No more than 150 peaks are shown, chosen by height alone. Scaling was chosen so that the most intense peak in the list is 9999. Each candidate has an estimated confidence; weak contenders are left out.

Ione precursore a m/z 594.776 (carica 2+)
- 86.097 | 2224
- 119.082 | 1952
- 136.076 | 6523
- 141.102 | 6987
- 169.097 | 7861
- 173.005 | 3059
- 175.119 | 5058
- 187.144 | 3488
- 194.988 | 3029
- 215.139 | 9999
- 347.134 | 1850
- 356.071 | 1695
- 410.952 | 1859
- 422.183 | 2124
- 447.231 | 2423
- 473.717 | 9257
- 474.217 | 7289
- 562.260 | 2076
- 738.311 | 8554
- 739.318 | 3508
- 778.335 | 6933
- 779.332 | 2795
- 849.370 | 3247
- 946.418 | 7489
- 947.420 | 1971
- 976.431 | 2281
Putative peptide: ELPATDDSNAR - 99%
Modified residues: none | Theoretical neutral mass: 1187.5418 Da | Explained intensity: 65% | Cleavages seen: 6 of 10 | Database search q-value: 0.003
Interpreted peaks: 215.139 -> a2, 473.717 -> y9 2+, 169.097 -> int PA, 946.418 -> y9, 474.217 -> y9 2+ iso1, 141.102 -> int PA-CO, 778.335 -> y7, 175.119 -> y1, 849.370 -> y8, 779.332 -> y7 iso1, 447.231 -> y4, 86.097 -> imm. L/I, 562.260 -> y5, 947.420 -> y9 iso1

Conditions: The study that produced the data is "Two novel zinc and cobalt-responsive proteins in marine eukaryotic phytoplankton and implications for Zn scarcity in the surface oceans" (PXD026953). Log-phase biomass pooled from duplicate cultures; SDS/HEPES lysis, DTT/iodoacetamide, magnetic bead (SP3-like) cleanup, overnight trypsin digestion; reverse-phase LC-MS/MS on a Q Exactive, technical triplicate injections, spectral counting. Conditions of this sample: organism: Thalassiosira pseudonana; strain: CCMP1335; material: whole cells; treatment: zinc added (no cobalt); time: log phase; medium: EDTA-buffered trace metal seawater medium. Proteolytic enzyme: trypsin. Instrument for these spectra: Q Exactive.